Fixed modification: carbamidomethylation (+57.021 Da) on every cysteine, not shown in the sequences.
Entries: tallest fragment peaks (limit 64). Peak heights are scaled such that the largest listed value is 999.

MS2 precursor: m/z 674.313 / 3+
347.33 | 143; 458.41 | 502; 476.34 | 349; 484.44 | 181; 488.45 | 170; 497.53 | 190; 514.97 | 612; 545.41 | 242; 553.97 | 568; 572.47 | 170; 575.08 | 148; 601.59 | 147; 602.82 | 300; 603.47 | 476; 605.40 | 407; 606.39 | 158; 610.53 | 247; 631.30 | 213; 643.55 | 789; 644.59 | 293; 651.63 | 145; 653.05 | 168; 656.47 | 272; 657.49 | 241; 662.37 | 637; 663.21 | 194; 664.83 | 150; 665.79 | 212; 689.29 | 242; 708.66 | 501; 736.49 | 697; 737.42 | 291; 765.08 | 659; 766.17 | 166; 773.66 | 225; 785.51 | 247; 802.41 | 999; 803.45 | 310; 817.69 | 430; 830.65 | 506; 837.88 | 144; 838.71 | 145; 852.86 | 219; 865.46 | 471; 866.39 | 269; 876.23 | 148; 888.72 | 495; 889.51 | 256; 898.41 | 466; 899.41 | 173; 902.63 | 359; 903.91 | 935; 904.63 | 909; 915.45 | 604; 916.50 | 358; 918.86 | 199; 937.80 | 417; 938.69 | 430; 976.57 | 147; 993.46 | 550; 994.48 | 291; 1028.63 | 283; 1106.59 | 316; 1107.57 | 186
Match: NMEEANIILQEMEEEAK
Assignment confidence: confident, 99%
Elemental formula: C83H137N21O33S2
Monoisotopic mass: 2019.9129 Da
Bonds covered: 12 of 16
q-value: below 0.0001
Species: Magallana gigas
Neutral mass: 2019.917 Da
Residues whose order the peaks leave open: N1-M2, E3-N6
What each peak is: 347.33 y3; 458.41 b8²⁺; 476.34 y4; 488.45 y8-H2O²⁺; 497.53 y8²⁺; 514.97 b9²⁺; 553.97 y9²⁺; 605.40 y5; 606.39 y5+i; 610.53 y10²⁺; 643.55 b11²⁺; 689.29 b6; 736.49 y6; 737.42 y6+i; 773.66 b13²⁺; 802.41 b7; 803.45 b7+i; 837.88 b14²⁺; 865.46 y7; 866.39 y7+i; 888.72 y15²⁺; 902.63 b15²⁺; 915.45 b8; 916.50 b8+i; 937.80 b16²⁺; 993.46 y8; 994.48 y8+i; 1028.63 b9; 1106.59 y9; 1107.57 y9+i

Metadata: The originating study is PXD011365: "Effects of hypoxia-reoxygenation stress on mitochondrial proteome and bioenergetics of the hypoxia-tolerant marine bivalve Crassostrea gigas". This sample is of Magallana gigas origin. Enzyme: trypsin. Fragments were measured at unit resolution, so match them within 0.5 m/z.